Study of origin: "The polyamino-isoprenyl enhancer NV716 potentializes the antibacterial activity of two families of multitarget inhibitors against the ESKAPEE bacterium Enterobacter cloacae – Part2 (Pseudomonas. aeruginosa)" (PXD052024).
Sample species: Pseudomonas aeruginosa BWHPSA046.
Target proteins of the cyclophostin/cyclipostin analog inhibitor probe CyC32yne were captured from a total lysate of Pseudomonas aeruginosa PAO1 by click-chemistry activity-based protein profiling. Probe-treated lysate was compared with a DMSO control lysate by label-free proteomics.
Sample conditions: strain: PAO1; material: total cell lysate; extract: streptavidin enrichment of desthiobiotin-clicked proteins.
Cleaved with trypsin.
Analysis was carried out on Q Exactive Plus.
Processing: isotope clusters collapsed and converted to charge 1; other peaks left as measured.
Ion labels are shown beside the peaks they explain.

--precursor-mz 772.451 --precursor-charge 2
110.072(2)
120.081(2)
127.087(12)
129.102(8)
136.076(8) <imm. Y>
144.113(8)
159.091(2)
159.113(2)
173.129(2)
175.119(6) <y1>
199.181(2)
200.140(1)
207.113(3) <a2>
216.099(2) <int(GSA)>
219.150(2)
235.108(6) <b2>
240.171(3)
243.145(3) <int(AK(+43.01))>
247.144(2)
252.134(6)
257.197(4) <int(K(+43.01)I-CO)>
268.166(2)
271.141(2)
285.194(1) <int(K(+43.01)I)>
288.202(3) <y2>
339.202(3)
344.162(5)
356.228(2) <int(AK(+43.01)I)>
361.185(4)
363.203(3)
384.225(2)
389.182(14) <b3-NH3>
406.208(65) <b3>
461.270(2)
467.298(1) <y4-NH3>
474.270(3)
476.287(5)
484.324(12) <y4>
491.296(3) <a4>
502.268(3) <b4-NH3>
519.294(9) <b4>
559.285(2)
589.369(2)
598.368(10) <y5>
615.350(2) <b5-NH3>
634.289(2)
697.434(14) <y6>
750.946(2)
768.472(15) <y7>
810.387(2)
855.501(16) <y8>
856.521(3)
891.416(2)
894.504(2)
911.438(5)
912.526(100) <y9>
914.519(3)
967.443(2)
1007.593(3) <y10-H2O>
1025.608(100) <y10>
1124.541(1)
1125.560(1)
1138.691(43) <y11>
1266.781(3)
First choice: YAK(+43.01)ILGSAVNPVLR
Match confidence: 90%
Elemental formula: C70H118N20O19
Intensity explained: 79%